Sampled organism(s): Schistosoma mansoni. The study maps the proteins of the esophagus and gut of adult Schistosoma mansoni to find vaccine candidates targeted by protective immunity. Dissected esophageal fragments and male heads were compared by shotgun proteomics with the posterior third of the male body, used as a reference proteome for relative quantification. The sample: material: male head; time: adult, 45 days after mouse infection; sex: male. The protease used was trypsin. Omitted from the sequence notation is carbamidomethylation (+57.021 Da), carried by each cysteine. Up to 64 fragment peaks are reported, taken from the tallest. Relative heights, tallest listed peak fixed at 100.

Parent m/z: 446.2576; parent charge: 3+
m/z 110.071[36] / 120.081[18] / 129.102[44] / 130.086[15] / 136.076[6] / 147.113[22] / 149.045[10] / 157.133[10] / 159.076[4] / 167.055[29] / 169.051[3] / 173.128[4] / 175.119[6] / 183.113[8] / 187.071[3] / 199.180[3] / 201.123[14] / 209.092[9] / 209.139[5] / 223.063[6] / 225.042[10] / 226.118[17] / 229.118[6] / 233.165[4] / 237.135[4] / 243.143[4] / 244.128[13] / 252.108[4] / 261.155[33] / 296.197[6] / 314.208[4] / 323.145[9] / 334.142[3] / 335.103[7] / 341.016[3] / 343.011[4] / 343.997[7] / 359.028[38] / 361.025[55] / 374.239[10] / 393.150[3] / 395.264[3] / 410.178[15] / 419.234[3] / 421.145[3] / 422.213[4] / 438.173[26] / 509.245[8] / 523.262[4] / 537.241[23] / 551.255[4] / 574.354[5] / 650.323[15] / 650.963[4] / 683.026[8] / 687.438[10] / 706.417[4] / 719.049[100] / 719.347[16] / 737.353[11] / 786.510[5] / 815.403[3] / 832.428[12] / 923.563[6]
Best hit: IDANHVLSIINK
Confidence in the match: 0.99
Alternatives: none close
Modifications: none | Molecular formula: C59H101N17O18 | Mass error: -0.1 ppm | Intensity explained: 39% | Bonds covered: 8 of 11 | Protein: Dolichyl-diphosphooligosaccharide--protein glycosyltransferase subunit 2 (G4LWX4) | Organism: Schistosoma mansoni | Measured neutral mass: 1335.751 Da | Order taken from the database: I1-D2, A3-N4, S8-I9
Annotation:
m/z 110.071[36] "immonium H" / 120.081[18] "?" / 129.102[44] "y(1)-H2O" / 130.086[15] "y(1)-NH3" / 136.076[6] "?" / 147.113[22] "y(1)" / 149.045[10] "?" / 157.133[10] "?" / 159.076[4] "?" / 167.055[29] "?" / 169.051[3] "?" / 173.128[4] "?" / 175.119[6] "?" / 183.113[8] "?" / 187.071[3] "?" / 199.180[3] "?" / 201.123[14] "a(2)" / 209.092[9] "?" / 209.139[5] "?" / 223.063[6] "?" / 225.042[10] "?" / 226.118[17] "?" / 229.118[6] "b(2)" / 233.165[4] "?" / 237.135[4] "?" / 243.143[4] "y(2)-H2O" / 244.128[13] "y(2)-NH3" / 252.108[4] "?" / 261.155[33] "y(2)" / 296.197[6] "internal LSI-H2O" / 314.208[4] "internal LSI" / 323.145[9] "internal ANH" / 334.142[3] "?" / 335.103[7] "?" / 341.016[3] "?" / 343.011[4] "?" / 343.997[7] "?" / 359.028[38] "?" / 361.025[55] "?" / 374.239[10] "y(3)" / 393.150[3] "?" / 395.264[3] "?" / 410.178[15] "?" / 419.234[3] "?" / 421.145[3] "?" / 422.213[4] "internal ANHV" / 438.173[26] "internal DANH" / 509.245[8] "?" / 523.262[4] "a(5)" / 537.241[23] "?" / 551.255[4] "b(5)" / 574.354[5] "y(5)" / 650.323[15] "b(6)" / 650.963[4] "?" / 683.026[8] "?" / 687.438[10] "y(6)" / 706.417[4] "?" / 719.049[100] "?" / 719.347[16] "?" / 737.353[11] "?" / 786.510[5] "y(7)" / 815.403[3] "?" / 832.428[12] "b(8)-H2O" / 923.563[6] "y(8)"